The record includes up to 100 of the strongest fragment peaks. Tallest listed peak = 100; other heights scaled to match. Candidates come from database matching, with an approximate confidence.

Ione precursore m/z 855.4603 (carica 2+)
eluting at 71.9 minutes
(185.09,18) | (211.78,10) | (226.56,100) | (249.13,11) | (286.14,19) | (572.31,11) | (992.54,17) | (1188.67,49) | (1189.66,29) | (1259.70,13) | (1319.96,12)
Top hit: TTTFAPVTFTAQVTPK
Assignment confidence: low, 60%
Next best: something else (low, 40%)
Neutral mass: 1708.906 Da
Matched peaks:
b2-H2O	185.09
internal TF	249.13
b3-H2O	286.14
y9	992.54
y11	1188.67
y12	1259.70

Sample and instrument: The sample was sourced from Fervidobacterium pennivorans DSM 9078. Recorded for this sample: strain: DSM 9078; genome: CP003260. Protease used: trypsin. The instrument in this experiment was Orbitrap Exploris 480.